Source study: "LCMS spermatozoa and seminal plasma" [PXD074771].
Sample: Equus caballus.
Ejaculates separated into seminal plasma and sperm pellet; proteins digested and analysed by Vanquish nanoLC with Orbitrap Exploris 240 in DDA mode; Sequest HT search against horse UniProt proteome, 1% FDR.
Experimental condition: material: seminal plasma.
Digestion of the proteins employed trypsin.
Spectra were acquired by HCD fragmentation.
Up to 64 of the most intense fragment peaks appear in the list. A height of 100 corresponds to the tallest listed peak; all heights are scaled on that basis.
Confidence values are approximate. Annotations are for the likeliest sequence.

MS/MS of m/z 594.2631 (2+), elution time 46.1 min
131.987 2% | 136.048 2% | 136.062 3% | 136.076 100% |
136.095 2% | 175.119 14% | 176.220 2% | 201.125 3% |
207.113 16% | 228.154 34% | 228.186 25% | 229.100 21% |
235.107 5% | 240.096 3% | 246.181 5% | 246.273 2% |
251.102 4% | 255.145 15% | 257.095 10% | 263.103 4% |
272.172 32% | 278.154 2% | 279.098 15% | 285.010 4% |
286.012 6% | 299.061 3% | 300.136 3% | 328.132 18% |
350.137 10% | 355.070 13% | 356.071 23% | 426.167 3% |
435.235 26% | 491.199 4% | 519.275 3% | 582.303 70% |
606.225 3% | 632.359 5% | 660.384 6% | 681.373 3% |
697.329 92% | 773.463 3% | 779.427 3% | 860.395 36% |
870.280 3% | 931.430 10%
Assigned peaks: 136.076 (Y immonium), 175.119 (y1+), 207.113 (int AY-CO), 229.100 (a2+), 235.107 (int AY), 251.102 (int YD-CO), 255.145 (y2-NH3+), 257.095 (b2+), 263.103 (int DF), 272.172 (y2+), 279.098 (int YD), 300.136 (a3+), 328.132 (b3+), 350.137 (int AYD), 426.167 (int YDF), 435.235 (y3+), 491.199 (b4+), 582.303 (y4+), 606.225 (b5+), 697.329 (y5+), 860.395 (y6+), 931.430 (y7+)
Likeliest peptide: C(pyrocam)LAYDFYPR
Certainty: 75%
Observed mass: 1186.512 Da